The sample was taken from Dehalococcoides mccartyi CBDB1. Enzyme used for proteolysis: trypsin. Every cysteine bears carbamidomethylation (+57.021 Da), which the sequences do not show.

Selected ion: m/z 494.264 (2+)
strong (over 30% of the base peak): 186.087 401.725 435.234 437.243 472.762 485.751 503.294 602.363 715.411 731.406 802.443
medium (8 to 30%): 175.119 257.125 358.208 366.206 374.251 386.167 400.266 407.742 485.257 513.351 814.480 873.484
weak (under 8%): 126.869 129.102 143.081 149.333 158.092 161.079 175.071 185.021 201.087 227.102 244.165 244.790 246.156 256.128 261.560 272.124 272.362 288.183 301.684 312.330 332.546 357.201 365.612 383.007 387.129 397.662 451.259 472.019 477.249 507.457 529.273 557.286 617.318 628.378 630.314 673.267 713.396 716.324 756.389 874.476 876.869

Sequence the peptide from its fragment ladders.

The precursor has m/z 494.264 and charge 2+, which gives a neutral mass of 986.513 Da.

y ladder (C-terminus first), start = water + proton (19.018):
y1 175.119: +156.101 = R
y2 246.156: +71.037 = A
y3 374.251: +128.095 = K
y4 503.294: +129.043 = E
y5 602.363: +99.069 = V
y6 731.406: +129.043 = E
y7 802.443: +71.037 = A
y8 873.484: +71.041 = A
Mass difference, last y ion to MH+: 114.04 = possibly N, or G + G

b series, read from the N-terminus, starting from a proton (1.007):
b2 186.087: +185.080 = a mass that would fit A + N, or G + Q
b3 257.125: +71.038 = A
b4 386.167: +129.042 = E

Result: [114.04]AAEVEKAR, incomplete where a mass is shown.

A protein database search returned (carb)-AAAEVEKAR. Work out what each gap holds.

The gap of 114.04 is (carb)-A, calculated 114.043.
Calculated mass 986.515 Da; observed 986.513 Da.

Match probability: 0.85
Assignments:
143.081  AA internal
158.092  a2
175.119  y1
186.087  b2
201.087  AE internal
246.156  y2
257.125  b3
272.124  AAE internal
301.684  y5^2
357.201  y6-H2O^2
366.206  y6^2
374.251  y3
386.167  b4
401.725  y7^2
437.243  y8^2
485.257  prec-H2O^2
485.751  prec-NH3^2
503.294  y4
602.363  y5
713.396  y6-H2O
731.406  y6
802.443  y7
873.484  y8